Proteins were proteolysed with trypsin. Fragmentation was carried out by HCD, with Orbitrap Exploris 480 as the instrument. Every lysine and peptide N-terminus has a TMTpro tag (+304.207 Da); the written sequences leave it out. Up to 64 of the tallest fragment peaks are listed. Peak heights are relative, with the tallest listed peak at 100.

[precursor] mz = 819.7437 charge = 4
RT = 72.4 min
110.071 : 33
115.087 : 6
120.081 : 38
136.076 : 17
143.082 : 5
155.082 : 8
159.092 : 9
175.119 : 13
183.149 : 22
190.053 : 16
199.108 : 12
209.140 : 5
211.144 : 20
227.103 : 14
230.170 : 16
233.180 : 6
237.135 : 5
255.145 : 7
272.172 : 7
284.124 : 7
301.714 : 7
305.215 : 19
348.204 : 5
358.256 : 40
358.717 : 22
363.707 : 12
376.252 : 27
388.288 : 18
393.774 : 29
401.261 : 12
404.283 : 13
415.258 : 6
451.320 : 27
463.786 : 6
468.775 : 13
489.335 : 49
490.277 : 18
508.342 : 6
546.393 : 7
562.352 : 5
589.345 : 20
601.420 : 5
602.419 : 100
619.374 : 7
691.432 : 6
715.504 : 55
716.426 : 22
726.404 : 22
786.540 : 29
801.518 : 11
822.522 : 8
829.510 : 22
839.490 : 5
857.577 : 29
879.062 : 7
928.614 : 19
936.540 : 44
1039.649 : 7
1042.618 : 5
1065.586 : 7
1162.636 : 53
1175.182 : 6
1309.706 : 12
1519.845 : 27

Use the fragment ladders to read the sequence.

The precursor has m/z 819.7437 and charge 4+, which gives a neutral mass of 3274.946 Da.

The y-ion series, read from the C-terminus, with a start of 19.018 (water plus a proton):
y1 175.119: +156.101 = R
y2 272.172: +97.053 = P
y4 490.277: +218.105 = tentatively A + F, order unknown
y5 589.345: +99.068 = V
y6 726.404: +137.059 = H
y7 839.490: +113.086 = L/I
y8 936.540: +97.050 = P
y9 1065.586: +129.046 = E
y10 1162.636: +97.050 = P
y11 1309.706: +147.070 = F
y13 1519.845: +210.139 = tentatively L/I + P, order unknown
Going from the last y ion to the whole peptide (MH+): 1756.11 = residues left unassigned

Here is the b series, read from the N-terminus and starting from a proton (1.007):
b1 376.252: +375.245 = A with the terminal +304.21
b2 489.335: +113.083 = L/I
b3 602.419: +113.084 = L/I
b4 715.504: +113.085 = L/I
b5 786.540: +71.036 = A
b6 857.577: +71.037 = A
b7 928.614: +71.037 = A

The complement of y 1519.845 lies 828.50 from b 928.614: residues left unassigned

So far the sequence reads ALLLAAA(828.50 Da)(210.139 Da)FPEPLHV(218.105 Da)PR, with masses in place of the unread parts. Mass does not tell L from I, so L stands for either.

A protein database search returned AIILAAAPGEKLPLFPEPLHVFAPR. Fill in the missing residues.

PGEK(+304.21)L weighs 828.503, for the gap of 828.50.
PL weighs 210.137, for the gap of 210.139.
FA weighs 218.106, for the gap of 218.105.
Its calculated mass is 3274.946 Da, and the precursor gives 3274.946.

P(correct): 0.99
Assigned peaks:
ion	m/z
imm(H)	110.071
internal AA-CO	115.087
imm(F)	120.081
internal AA	143.082
internal PG	155.082
y1	175.119
internal LP-CO	183.149
internal PE-CO	199.108
internal HV-CO	209.140
internal LP	211.144
internal PE	227.103
internal HV	237.135
y2-NH3	255.145
y2	272.172
internal PGE	284.124
tag ion	305.215
internal PLH	348.204
y6++	363.707
b1	376.252
y8++	468.775
b2	489.335
y4	490.277
internal KL	546.393
internal EK	562.352
y5	589.345
b3	602.419
internal GEK	619.374
b4	715.504
internal PGEK	716.426
y6	726.404
b5	786.540
b11++	822.522
internal PGEKL	829.510
y7	839.490
b6	857.577
b12++	879.062
b7	928.614
y8	936.540
y9	1065.586
y10	1162.636
y11	1309.706
y13	1519.845